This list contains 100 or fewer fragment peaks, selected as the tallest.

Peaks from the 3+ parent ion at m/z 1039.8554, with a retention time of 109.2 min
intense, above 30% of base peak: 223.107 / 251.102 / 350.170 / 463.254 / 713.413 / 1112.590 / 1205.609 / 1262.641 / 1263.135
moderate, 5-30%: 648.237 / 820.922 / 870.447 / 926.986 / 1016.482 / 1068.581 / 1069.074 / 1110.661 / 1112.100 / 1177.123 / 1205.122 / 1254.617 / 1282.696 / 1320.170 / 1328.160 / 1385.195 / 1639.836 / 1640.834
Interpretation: SYVLMDGESGQVLVENNGDQRLPPASLTK
P(correct): 90%
PTMs: none | Theoretical neutral mass: 3116.5448 Da | Intensity explained: 75% | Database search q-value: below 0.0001 | Precursor neutral mass: 3116.544 Da | Order taken from the database: S1-Y2, G7-E8, G10-V14, E15-N17, G18-D19, Q20-L22, P23-K29
Interpreted peaks: 713.413 y7, 1110.661 y10, 1282.696 y12, 1639.836 y15, 1068.581 y20++, 1112.100 y21++, 1205.122 y23++, 1262.641 y24++, 1328.160 y25++, 251.102 b2, 350.170 b3, 463.254 b4, 223.107 a2, 1069.074 y20++ 13C, 1263.135 y24++ 13C, 1640.834 y15 13C

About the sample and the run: Sample from Pseudomonas aeruginosa PAO1. Peptides were produced with trypsin as the protease. Instrument: Q Exactive.